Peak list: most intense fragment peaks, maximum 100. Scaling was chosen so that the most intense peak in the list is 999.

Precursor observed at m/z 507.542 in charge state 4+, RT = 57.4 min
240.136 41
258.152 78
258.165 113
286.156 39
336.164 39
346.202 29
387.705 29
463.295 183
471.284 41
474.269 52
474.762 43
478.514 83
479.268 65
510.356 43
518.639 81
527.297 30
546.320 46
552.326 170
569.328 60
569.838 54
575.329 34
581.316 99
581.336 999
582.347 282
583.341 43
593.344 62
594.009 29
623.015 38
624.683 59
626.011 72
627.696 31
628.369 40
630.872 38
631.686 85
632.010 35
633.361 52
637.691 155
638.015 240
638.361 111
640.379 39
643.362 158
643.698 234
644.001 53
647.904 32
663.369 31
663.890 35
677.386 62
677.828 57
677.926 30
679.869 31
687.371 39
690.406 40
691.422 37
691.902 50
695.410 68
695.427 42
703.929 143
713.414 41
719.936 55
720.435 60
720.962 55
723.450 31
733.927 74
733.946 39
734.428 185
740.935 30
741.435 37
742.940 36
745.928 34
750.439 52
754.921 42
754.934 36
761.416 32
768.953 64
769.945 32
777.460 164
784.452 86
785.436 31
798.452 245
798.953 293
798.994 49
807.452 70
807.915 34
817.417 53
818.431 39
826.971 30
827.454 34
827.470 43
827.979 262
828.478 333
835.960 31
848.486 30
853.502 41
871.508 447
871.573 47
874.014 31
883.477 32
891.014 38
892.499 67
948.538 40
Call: VWSTFLRPDLVRPALEK
P(correct): 99%
Modified residues: none
Monoisotopic mass: 2026.1364 Da
Matched intensity: 43%
Backbone bonds with an ion: 9 of 16
Protein: NADP-dependent oxidoreductase domain-containing protein (LOC527068, M0QW04)
Position in protein: 85-101
Taxon: Bos taurus
Order taken from the database: L6-R7, P8-D9, L10-P13, A14-E16
Fragment assignments:
mz,ion
463.295,y(8)++
569.328,y(10)++ +PD
703.929,y(12)++ +LR
777.460,y(13)++ +F
518.639,y(13)+++
827.979,y(14)++ +T
552.326,y(14)+++
871.508,y(15)++ +S
581.336,y(15)+++
643.362,y(16)+++ +W
286.156,b(2)+ +VW
784.452,b(13)++
627.696,b(16)+++ +ALE
695.427,y(6)-H2O+
695.410,y(12)-NH3++
768.953,y(13)-NH3++
258.165,a(2)+
643.698,y(16)+++ isotope
828.478,y(14)++ isotope

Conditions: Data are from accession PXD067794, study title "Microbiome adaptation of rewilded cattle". Biological source: Bos taurus. The study examines the gut microbiome of a herd of rewilded cattle foraging on forest plants, grasses and seaweeds, using metagenomics, metaproteomics and plant DNA sequencing. Faecal samples from one collection period were analysed by metaproteomics to see which forages are digested and how microbial functions look. The sample: material: feces; setting: rewilded free-ranging herd, forest and coastal foraging; extract: microbial cell protein, in-gel tryptic digest. The enzyme used for digestion was trypsin. Acquired on timsTOF Pro.